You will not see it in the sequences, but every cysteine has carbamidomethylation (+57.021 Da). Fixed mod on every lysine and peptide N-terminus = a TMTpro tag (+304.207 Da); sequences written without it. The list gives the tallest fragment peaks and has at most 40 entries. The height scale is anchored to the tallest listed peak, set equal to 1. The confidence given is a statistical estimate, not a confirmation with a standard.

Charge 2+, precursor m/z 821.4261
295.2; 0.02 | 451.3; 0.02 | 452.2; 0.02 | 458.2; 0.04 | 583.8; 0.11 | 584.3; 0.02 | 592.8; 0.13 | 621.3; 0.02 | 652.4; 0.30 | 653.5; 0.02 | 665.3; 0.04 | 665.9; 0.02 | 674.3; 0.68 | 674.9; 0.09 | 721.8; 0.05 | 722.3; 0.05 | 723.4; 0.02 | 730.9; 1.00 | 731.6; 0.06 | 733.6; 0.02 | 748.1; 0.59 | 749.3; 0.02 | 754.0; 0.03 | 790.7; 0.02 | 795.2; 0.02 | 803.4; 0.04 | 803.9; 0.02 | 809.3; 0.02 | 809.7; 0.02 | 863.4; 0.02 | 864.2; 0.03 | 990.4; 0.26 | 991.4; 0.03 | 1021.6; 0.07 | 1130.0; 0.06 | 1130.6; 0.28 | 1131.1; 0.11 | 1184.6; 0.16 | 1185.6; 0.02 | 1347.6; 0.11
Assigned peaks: 295.2 -> y2; 458.2 -> y3; 621.3 -> y4; 722.3 -> y5; 990.4 -> y8; 652.4 -> b3; 863.4 -> b5; 1021.6 -> b7; 1184.6 -> b8; 1347.6 -> b9; 653.5 -> b3 M+1; 723.4 -> y5 M+1; 991.4 -> y8 M+1; 1185.6 -> b8 M+1
Best candidate: FTVPNGTYYLY
Estimated probability: 99%
Modifications: only the fixed ones
Calculated monoisotopic mass: 1640.8411 Da
Precursor mass error: -2.1 ppm
Share of listed intensity explained: 25%
Cleavages seen: 6 of 10
Protein: SD-repeat containing protein B domain-containing protein (KY5_0206c, A0A291Q152)
Position in protein: 900-910
Neutral mass: 1640.838 Da
Termini: one end was not made by the enzyme
Order taken from the database: F1-V3, P4-N5, L10-Y11

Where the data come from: This sample is of Streptomyces formicae origin. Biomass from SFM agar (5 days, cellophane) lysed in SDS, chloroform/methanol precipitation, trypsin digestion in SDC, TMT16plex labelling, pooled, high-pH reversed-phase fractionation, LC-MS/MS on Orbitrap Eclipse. Experimental condition: material: whole-cell biomass; medium: SFM agar; time: 5 days growth. The digestion used trypsin. Peptides were fragmented with CID and the spectra were recorded on Orbitrap Eclipse. MS2 resolution: low (0.5 m/z tolerance).